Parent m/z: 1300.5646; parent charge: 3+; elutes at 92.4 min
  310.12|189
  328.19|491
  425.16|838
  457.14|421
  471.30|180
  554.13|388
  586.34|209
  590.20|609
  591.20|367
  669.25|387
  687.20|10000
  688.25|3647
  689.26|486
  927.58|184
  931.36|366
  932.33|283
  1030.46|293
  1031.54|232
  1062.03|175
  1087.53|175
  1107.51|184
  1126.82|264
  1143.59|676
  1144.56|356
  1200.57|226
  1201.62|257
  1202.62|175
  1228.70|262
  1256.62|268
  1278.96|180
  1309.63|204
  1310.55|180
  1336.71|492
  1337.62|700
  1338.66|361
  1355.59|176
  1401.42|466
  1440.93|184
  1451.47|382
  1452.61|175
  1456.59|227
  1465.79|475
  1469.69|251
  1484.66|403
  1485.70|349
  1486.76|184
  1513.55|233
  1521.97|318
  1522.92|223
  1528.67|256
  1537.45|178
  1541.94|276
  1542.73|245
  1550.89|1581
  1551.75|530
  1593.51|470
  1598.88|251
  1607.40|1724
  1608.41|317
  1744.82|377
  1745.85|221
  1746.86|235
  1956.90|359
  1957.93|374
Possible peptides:
#1 FWHDSEEVLGHFPYPDPSQ(deam)WTDEELGIPPDDED (low, 60%)
#2 FWHDSEEVLGHFPYPDPSQWTDEELGIPPDDED with an M+1 precursor (very low, 10%)
The extra dalton could be deamidation or an isotope peak.
Neutral mass: 3898.672 Da
Fragment ions, assuming the first:
- y5, 590.20
- y6, 687.20
- b3, 471.30
- b4, 586.34
- b7, 931.36
- b8, 1030.46
- b9, 1143.59
- b10, 1200.57
- b11, 1337.62
- b12, 1484.66
- b14, 1744.82
- b16, 1956.90
- b22(2+), 1336.71
- b24(2+), 1465.79
- b26(2+), 1550.89
- b27(2+), 1607.40
- a11, 1309.63
- y6 iso1, 688.25
- b8 iso1, 1031.54
- b9 iso1, 1144.56
- b11 iso1, 1338.66
- b12 iso1, 1485.70
- b14 iso1, 1745.85
- b16 iso1, 1957.93

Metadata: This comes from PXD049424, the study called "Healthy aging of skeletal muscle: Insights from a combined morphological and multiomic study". Sample: Homo sapiens. Conditions of this sample: material: skeletal muscle biopsy; clinical group: healthy (no neuromuscular disorder); extract: whole tissue protein lysate, tryptic digest. The sample was digested using trypsin. These are HCD spectra acquired on Orbitrap Fusion Lumos. The fragment scans are low resolution (about ±0.5 m/z).